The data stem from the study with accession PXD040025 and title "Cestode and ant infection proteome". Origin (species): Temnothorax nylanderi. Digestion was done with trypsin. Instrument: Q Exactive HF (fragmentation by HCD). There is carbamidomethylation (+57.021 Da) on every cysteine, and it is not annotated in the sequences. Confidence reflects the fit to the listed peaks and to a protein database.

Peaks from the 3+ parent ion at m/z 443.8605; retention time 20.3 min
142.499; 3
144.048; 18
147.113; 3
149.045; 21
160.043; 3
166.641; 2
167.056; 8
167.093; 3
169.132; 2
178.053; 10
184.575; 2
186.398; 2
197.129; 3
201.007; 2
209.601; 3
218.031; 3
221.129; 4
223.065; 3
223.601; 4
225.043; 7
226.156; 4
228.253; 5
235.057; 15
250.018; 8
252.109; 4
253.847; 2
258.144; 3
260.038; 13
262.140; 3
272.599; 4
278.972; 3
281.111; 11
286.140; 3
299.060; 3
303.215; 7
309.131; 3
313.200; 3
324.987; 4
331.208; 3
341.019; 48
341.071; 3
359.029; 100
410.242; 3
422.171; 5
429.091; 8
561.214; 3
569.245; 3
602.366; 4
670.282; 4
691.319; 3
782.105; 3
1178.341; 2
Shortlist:
1. NHGHDVTFCDK - 90%
Modified residues: only the fixed ones
Monoisotopic mass: 1328.5568 Da
Error: +2.2 ppm
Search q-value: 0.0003
Observed mass: 1328.560 Da
Fragment matches:
147.113	y1
262.140	y2
422.171	y3
569.245	y4
670.282	y5
252.109	b2
309.131	b3
223.601	b4^2
561.214	b5
281.111	b5^2
272.599	b5-17^2